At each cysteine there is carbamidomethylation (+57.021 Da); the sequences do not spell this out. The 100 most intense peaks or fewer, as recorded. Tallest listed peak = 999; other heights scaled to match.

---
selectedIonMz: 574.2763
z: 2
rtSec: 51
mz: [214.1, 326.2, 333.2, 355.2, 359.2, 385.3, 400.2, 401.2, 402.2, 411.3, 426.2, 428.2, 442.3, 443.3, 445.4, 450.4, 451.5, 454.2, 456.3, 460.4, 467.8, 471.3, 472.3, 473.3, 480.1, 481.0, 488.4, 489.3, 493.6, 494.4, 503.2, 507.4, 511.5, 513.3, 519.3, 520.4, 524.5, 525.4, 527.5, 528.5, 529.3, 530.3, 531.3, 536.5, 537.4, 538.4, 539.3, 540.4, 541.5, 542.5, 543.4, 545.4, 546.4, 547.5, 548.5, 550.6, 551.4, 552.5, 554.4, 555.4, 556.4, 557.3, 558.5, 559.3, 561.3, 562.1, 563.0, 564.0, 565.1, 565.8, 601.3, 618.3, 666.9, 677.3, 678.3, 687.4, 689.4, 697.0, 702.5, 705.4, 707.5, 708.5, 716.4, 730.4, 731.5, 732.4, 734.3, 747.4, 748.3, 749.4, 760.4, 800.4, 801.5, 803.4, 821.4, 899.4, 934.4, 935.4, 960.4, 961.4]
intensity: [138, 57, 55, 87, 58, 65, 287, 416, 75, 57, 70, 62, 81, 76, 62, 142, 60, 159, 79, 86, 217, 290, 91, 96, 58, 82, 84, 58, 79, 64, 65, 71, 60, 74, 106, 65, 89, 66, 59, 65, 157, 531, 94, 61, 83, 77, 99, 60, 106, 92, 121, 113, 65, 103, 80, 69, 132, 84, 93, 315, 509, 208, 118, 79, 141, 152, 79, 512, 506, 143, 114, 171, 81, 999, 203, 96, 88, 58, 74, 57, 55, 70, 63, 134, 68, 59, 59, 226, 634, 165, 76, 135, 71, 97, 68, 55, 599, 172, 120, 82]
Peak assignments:
* 401.2 = y3 +PER
* 530.3 = y4 +E
* 677.3 = y5 +F
* 748.3 = y6 +A
* 934.4 = y7 +W
* 467.8 = y7^2+
* 214.1 = b2 +VN
* 400.2 = b3 +W
* 471.3 = b4 +A
* 618.3 = b5 +F
* 747.4 = b6 +E
* 513.3 = y4-NH3
* 454.2 = b4-NH3
* 601.3 = b5-NH3
* 730.4 = b6-NH3 or y6-H2O
* 402.2 = y3 isotope
* 472.3 = b4 isotope
* 531.3 = y4 isotope
* 678.3 = y5 isotope
* 749.4 = y6 isotope
* 935.4 = y7 isotope
Potential peptides: {"VNWAFEPER": 0.99}
Modifications: none; Molecular formula: C53H74N14O15; Error: -6.8 ppm; Backbone bonds with an ion: 5 of 8; Measured neutral mass: 1146.538 Da; Order not shown by the fragments: V1-N2, P7-R9

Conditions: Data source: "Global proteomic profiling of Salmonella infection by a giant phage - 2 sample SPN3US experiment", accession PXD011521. Cleavage enzyme: trypsin. Instrument for these spectra: LTQ Orbitrap Velos. Fragment m/z values are accurate only to about 0.5.